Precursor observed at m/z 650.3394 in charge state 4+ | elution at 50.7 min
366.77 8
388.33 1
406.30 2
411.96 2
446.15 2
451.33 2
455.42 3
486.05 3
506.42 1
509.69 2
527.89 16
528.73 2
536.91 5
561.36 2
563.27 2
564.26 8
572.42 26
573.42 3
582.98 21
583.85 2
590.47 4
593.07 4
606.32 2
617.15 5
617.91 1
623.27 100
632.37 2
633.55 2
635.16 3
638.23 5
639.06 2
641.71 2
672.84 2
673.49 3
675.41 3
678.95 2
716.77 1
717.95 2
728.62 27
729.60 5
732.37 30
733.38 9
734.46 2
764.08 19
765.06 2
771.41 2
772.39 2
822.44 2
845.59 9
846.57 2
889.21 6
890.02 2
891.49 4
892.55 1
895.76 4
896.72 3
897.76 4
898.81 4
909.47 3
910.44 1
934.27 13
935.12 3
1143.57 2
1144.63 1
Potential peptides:
#1 [+304.2071]-TPGDFSYAYQK[+304.2071]PEETTR, probability 99%
PTMs: a TMTpro tag on the N-terminus and a TMTpro tag on K11
Formula: C104[13C]14H178N24[15N]4O37
Mass error: +1.0 ppm
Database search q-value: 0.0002
From protein: Microtubule-associated protein 1B (MAP1B, P46821)
Position in protein: 1864-1880
Protein's organism: Homo sapiens
Order not fixed by the main ion series: P2-D4, Y9-Q10, E13-R17
Marked peaks: 635.16 = y5; 732.37 = y6 +P; 366.77 = y6++; 582.98 = y7++ +K[+304.2071]; 728.62 = y9++ +YQ; 764.08 = y10++ +A; 845.59 = y11++ +Y; 889.21 = y12++ +S; 406.30 = b1 +[+304.2071]-T; 675.41 = b4 +PGD; 822.44 = b5 +F; 909.47 = b6 +S; 1143.57 = b8 +YA; 572.42 = b8++; 717.95 = b10++ +YQ; 934.27 = b11++ +K[+304.2071]; 623.27 = b11+++; 891.49 = b6-H2O; 733.38 = y6 M+1; 892.55 = b6-H2O M+1; 910.44 = b6 M+1; 1144.63 = b8 M+1

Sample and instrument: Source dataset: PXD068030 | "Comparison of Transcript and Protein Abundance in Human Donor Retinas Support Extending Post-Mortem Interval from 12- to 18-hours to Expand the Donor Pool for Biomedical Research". Sample: Homo sapiens. Enzyme: trypsin. The peptide ions were fragmented by CID; the mass spectrometer was Orbitrap Eclipse. Fragment masses are of low resolution, good to about 0.5 m/z.